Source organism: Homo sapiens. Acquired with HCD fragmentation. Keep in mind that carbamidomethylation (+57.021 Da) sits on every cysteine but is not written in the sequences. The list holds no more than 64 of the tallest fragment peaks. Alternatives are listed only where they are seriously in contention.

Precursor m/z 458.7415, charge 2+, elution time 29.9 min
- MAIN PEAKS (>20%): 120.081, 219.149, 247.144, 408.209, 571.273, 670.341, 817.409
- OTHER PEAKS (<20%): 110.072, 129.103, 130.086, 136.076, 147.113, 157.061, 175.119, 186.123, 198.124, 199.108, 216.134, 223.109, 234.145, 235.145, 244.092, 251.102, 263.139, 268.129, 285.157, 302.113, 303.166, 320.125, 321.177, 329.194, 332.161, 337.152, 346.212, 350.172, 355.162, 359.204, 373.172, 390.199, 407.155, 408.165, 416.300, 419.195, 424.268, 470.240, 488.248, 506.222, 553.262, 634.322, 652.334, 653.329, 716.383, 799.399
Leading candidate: VFVYSSSK
Confidence: firm, 99%
Modified residues: none
Elemental formula: C43H65N9O13
Monoisotopic mass: 915.4702 Da
Share of listed intensity explained: 91%
Backbone bonds with an ion: 7 of 7
Organism: Homo sapiens
Measured neutral mass: 915.468 Da
Peak annotations:
- a2, 219.149
- Imm-F, 120.081
- y6, 670.341
- y5, 571.273
- b2, 247.144
- y4, 408.209
- y7, 817.409
- y3, 321.177
- y1-H2O, 129.103
- y2, 234.145
- Imm-Y, 136.076
- int VY, 263.139
- int VY-CO, 235.145
- y1, 147.113
- y6-H2O, 652.334
- y4-H2O, 390.199
- y2-H2O, 216.134
- int YS, 251.102
- y1-NH3, 130.086
- y5-H2O, 553.262
- int VYS, 350.172
- y3-H2O, 303.166
- int VYS-H2O, 332.161
- int YS-CO, 223.109
- y7-H2O, 799.399
- b3, 346.212